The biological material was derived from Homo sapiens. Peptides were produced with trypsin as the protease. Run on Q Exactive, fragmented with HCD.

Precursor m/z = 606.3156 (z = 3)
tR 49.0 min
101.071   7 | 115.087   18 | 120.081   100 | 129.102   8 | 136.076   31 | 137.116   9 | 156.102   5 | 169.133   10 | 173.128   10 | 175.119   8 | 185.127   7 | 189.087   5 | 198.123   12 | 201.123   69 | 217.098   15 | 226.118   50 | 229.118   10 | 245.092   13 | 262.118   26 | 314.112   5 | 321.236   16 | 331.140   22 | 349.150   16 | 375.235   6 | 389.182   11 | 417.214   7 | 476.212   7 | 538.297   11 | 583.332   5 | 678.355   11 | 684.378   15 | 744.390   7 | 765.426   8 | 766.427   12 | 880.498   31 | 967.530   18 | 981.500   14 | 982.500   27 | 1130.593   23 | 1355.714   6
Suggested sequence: FNSLPQYSPVTFDR(+10.01)K(+8.01)
Estimated confidence: secure, 99%
Chemical formula: C71[13C]12H123N15[15N]6O24; Calculated monoisotopic mass: 1815.9275 Da; Precursor error: -1.4 ppm; Share of listed intensity explained: 75%; Bonds covered: 9 of 14; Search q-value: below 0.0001; Protein: HMG box transcription factor BBX (BBX, Q8WY36); Species: Homo sapiens
Assignments:
101.071   7 imm(Q) | 115.087   18 ? | 120.081   100 imm(F) | 129.102   8 ? | 136.076   31 imm(Y) | 137.116   9 y1-18 | 156.102   5 ? | 169.133   10 ? | 173.128   10 int(SL-28) | 175.119   8 ? | 185.127   7 ? | 189.087   5 ? | 198.123   12 int(PQ-28) | 201.123   69 int(SL) | 217.098   15 ? | 226.118   50 int(PQ) | 229.118   10 ? | 245.092   13 b2-17 | 262.118   26 b2 | 314.112   5 ? | 321.236   16 y2 | 331.140   22 b3-18 | 349.150   16 b3 | 375.235   6 ? | 389.182   11 int(PQY) | 417.214   7 ? | 476.212   7 int(PQYS) | 538.297   11 ? | 583.332   5 y4 | 678.355   11 y11^2 | 684.378   15 y5 | 744.390   7 ? | 765.426   8 ? | 766.427   12 y6-17 | 880.498   31 y7 | 967.530   18 y8 | 981.500   14 ? | 982.500   27 ? | 1130.593   23 y9 | 1355.714   6 y11